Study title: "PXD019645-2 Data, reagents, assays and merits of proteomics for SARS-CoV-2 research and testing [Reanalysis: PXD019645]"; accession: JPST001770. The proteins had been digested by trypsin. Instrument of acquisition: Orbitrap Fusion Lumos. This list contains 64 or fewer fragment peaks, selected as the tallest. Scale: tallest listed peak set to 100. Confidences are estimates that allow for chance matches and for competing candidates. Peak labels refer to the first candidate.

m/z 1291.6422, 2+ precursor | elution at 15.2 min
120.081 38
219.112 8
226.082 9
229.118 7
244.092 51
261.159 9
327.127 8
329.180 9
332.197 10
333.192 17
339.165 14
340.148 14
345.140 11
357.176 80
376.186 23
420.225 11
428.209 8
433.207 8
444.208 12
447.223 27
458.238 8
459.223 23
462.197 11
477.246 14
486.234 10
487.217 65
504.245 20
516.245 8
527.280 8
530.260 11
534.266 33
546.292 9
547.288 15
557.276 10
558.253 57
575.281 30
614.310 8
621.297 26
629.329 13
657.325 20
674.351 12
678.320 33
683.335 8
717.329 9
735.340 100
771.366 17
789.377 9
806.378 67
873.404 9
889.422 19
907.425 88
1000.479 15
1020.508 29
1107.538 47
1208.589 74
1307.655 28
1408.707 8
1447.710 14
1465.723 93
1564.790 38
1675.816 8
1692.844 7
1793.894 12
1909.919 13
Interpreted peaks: 333.192 [y2+ +WK], 420.225 [y3+ +S], 477.246 [y4+ +G], 534.266 [y5+ +G], 621.297 [y6+ +S], 678.320 [y7+ +G], 735.340 [y8+ +G], 806.378 [y9+ +A], 907.425 [y10+ +T], 1020.508 [y11+ +L], 1107.538 [y12+ +S], 1208.589 [y13+ +T], 1307.655 [y14+ +V], 1408.707 [y15+ +T], 1465.723 [y16+ +G], 1564.790 [y17+ +V], 1692.844 [y18+ +Q], 1793.894 [y19+ +T], 244.092 [b2+ +QD], 357.176 [b3+ +L], 504.245 [b4+ +F], 575.281 [b5+ +A], 674.351 [b6+ +V], 789.377 [b7+ +D], 717.329 [y8-H2O+], 889.422 [y10-H2O+], 1447.710 [y16-H2O+], 1675.816 [y18-NH3+], 226.082 [b2-H2O+], 339.165 [b3-H2O+], 340.148 [b3-NH3+], 486.234 [b4-H2O+], 487.217 [b4-NH3+], 557.276 [b5-H2O+], 558.253 [b5-NH3+], 657.325 [b6-NH3+], 771.366 [b7-H2O+], 873.404 [b8-NH3+], 1000.479 [b9-H2O+], 329.180 [a3+], 547.288 [a5+], 219.112 [internal FA], 229.118 [internal DL], 261.159 [internal LF], 327.127 [internal DTQ-H2O], 332.197 [internal LFA], 345.140 [internal DTQ], 376.186 [internal DLF], 433.207 [internal FAVD], 444.208 [internal VDTQ], 447.223 [internal DLFA], 120.081 [immonium F]
Best candidate: QDLFAVDTQVGTVTSLTAGGSGGSWK - 99%
Modifications: none | Calculated mass: 2581.2660 Da | Precursor error: +1.5 ppm | Explained intensity: 92% | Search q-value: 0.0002 | Measured neutral mass: 2581.270 Da | Residues whose order the peaks leave open: Q1-D2, W25-K26